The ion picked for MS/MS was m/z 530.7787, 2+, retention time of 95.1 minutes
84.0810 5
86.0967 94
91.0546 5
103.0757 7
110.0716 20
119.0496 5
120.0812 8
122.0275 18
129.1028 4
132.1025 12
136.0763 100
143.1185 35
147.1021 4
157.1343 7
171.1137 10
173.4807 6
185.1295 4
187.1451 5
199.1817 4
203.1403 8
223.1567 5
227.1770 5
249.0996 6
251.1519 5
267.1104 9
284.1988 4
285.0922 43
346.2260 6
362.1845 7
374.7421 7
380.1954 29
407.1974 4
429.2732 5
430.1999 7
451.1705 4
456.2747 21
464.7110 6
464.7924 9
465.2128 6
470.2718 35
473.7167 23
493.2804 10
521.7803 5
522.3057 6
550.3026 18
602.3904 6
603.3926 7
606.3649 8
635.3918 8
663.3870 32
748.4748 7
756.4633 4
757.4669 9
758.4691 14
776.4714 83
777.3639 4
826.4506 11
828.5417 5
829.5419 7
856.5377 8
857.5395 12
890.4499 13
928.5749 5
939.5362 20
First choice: GLLEHILYC
ID confidence: 99%
Mods: none; Formula: C49H77N11O13S; Theoretical neutral mass: 1059.5423 Da; Precursor mass error: +0.5 ppm; Matched intensity: 70%; Bond coverage: 6 of 8; Protein match: Short transient receptor potential channel 4-associated protein (TRPC4AP, Q8TEL6); Observed mass: 1059.543 Da
Assigned peaks:
y1 +C	122.0275
y2 +Y	285.0922
y6	777.3639
y7 +L	890.4499
b2 +GL	171.1137
b3 +L	284.1988
b5 +EH	550.3026
b6 +I	663.3870
b7 +L	776.4714
b8 +Y	939.5362
b8++	470.2718
a2	143.1185
a5	522.3057
a6	635.3918
a7	748.4748
prec-H2O++	521.7803
internal LL-CO	199.1817
internal HI-CO	223.1567
internal LL	227.1770
internal EH-H2O	249.0996
internal HI	251.1519
internal EH	267.1104
internal LEH-H2O	362.1845
internal LEH	380.1954
internal LLEH	493.2804
imm. L/I	86.0967
imm. H	110.0716
imm. Y	136.0763

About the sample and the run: Organism of origin: Homo sapiens. The sample: run type: fraction series; strain: SK-N-MC expressing HLA-A*02:01; material: cells; health: Ewing sarcoma; treatment: interferon gamma; dose: 100 IU/mL; time: 24 h; extract: HLA class I peptides (bb7.2 immunoprecipitation); fraction: 1. The workflow contained no protease digestion step. Run on Orbitrap Fusion, fragmented with HCD.